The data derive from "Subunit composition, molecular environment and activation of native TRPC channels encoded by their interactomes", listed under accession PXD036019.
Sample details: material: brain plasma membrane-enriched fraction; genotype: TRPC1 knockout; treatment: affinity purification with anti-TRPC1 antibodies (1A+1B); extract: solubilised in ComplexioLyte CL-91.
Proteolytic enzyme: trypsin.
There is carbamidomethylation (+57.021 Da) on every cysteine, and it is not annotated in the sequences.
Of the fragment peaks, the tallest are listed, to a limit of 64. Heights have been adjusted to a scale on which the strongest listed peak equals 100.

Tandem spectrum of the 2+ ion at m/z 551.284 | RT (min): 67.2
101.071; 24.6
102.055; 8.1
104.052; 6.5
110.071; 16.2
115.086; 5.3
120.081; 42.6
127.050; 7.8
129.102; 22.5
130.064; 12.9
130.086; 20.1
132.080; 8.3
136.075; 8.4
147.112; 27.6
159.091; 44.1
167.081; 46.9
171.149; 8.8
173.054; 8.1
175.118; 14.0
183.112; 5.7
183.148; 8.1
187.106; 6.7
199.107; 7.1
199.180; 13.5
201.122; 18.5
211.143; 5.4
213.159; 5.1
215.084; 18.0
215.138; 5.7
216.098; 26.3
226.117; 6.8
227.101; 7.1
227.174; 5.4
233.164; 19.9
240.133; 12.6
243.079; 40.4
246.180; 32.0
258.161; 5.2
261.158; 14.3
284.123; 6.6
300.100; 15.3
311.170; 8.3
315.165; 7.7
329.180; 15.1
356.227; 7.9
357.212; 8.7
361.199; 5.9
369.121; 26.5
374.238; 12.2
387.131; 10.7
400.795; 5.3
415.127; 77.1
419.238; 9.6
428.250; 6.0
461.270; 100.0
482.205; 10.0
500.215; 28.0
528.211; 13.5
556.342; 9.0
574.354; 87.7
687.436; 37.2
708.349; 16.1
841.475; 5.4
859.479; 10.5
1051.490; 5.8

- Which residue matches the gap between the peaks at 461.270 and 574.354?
  Spacing 113.084 -> leucine or isoleucine (L/I), residue mass 113.084.

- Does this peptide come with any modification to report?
  Yes. Modification entry: cyclisation to pyroglutamate on the N-terminus.

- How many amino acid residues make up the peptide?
  Peptide length = 10 residues.

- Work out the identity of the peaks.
  147.112 [y1+], 246.180 [y2+], 374.238 [y3+], 461.270 [y4+], 574.354 [y5+], 687.436 [y6+], 859.479 [y8+], 243.079 [b2+], 300.100 [b3+], 415.127 [b4+], 528.211 [b5+], 129.102 [y1-H2O+], 130.086 [y1-NH3+], 356.227 [y3-H2O+], 357.212 [y3-NH3+], 556.342 [y5-H2O+], 841.475 [y8-H2O+], 215.084 [a2+], 387.131 [a4+], 500.215 [a5+], 173.054 [GD internal], 183.112 [LS-H2O internal], 199.180 [IL-CO internal], 201.122 [LS internal], 216.098 [SQ internal], 227.174 [IL internal], 311.170 [LSQ-H2O internal], 315.165 [SQV internal], 329.180 [LSQ internal], 428.250 [LSQV internal], 101.071 [immonium Q], 104.052 [immonium M]

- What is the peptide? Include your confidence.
  [Gln->pyro-Glu]-QMGDILSQVK
Confidence in the match: 99%
Close rivals: nothing close

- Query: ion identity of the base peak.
  Identity of m/z 461.270: y4+ - the last 4 residues (SQVK), charge 1+.